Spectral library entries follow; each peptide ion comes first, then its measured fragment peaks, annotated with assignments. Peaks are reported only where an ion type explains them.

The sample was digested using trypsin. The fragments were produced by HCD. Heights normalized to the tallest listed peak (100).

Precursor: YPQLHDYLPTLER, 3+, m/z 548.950
BEGIN PEAKS
{101.072, 5} = immonium Q
{110.072, 10} = immonium H
{136.076, 84} = immonium Y
{171.113, 6} = internal-PT-CO
{175.119, 14} = y1
{199.108, 4} = internal-PT
{226.118, 8} = internal-PQ
{233.129, 4} = a2
{251.152, 4} = internal-LH
{261.126, 4} = b2
{304.162, 4} = y2
{308.177, 29} = y5 2+
{339.204, 7} = internal-PQL
{377.680, 24} = b6 2+
{417.246, 9} = y3
{459.213, 5} = b7 2+
{518.293, 17} = y4
{572.294, 5} = y9 2+
{591.292, 11} = internal-PQLHD
{597.339, 7} = y5-H2O
{615.346, 100} = y5
{683.864, 4} = y11-H2O 2+
{726.354, 4} = a6
{728.437, 9} = y6
{741.392, 13} = y12 2+
{754.352, 25} = b6
{889.421, 4} = a7
{891.494, 7} = y7
{917.412, 14} = b7
{1030.505, 5} = b8
{1143.580, 8} = y9
{1256.659, 3} = y10
END PEAKS
How sure: 0.99

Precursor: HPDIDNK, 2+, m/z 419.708
BEGIN PEAKS
{110.072, 100} = immonium H
{129.102, 52} = y1-H2O
{130.086, 21} = y1-NH3
{147.113, 22} = y1
{235.118, 18} = b2
{244.130, 14} = y2-NH3
{245.138, 3} = y4 2+
{261.156, 22} = y2
{332.136, 10} = b3-H2O
{351.178, 4} = y6 2+
{441.200, 15} = internal-PDID
{489.271, 7} = y4
{560.248, 13} = b5-H2O
{578.252, 7} = b5
{604.303, 4} = y5
{701.347, 13} = y6
END PEAKS
How sure: 0.95

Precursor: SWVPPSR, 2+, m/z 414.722
BEGIN PEAKS
{159.092, 9} = immonium W
{175.119, 23} = y1
{228.631, 15} = y4 2+
{246.123, 45} = a2
{274.118, 72} = b2
{359.202, 14} = y3
{456.256, 100} = y4
{555.325, 47} = y5
END PEAKS
How sure: 0.90